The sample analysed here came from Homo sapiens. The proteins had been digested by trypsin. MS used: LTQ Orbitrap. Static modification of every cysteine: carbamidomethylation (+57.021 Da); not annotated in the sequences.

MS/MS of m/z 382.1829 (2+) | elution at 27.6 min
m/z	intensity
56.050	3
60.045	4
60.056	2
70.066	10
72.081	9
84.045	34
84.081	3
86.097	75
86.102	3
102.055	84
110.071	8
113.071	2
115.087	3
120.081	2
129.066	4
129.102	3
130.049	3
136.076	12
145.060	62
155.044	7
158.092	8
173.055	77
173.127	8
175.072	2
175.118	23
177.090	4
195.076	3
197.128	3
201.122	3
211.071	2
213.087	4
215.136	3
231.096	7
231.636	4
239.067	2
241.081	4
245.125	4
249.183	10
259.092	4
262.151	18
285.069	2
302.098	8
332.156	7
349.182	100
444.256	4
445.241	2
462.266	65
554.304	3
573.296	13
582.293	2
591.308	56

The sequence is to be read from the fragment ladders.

Since the precursor at m/z 382.1829 has charge 2+, its neutral mass is 762.351 Da.

y series, reading in from the C-terminus, initial value water plus a proton (19.018):
y1 175.118: +156.100 = R
y2 262.151: +87.033 = S
y3 349.182: +87.031 = S
y4 462.266: +113.084 = L/I
y5 591.308: +129.042 = E
What is left from the last y ion to MH+: 172.05 = a mass that would fit D + G

b ladder as read from the N-terminus, with a proton (1.007) as the base:
b2 173.055: +172.048 = a mass that would fit D + G
b3 302.098: +129.043 = E

So far the sequence reads [172.048 Da]ELSSR, with masses in place of the unread parts. I and L are not distinguished.

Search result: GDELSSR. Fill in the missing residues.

GD accounts for the 172.048 gap (calc. 172.048).
Total: 762.351 Da calculated, 762.351 Da from the precursor.

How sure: 0.95
Fragment matches:
immonium S: 60.045
immonium E-18: 84.045
immonium L/I: 86.097
immonium E: 102.055
a2: 145.060
b2-18: 155.044
y1-17: 158.092
b2: 173.055
int LS-28: 173.127
int SS: 175.072
y1: 175.118
int LS: 201.122
y4^2+: 231.636
y2-17: 245.125
y2: 262.151
b3: 302.098
y3-17: 332.156
y3: 349.182
y4-18: 444.256
y4-17: 445.241
y4: 462.266
y5-18: 573.296
y5: 591.308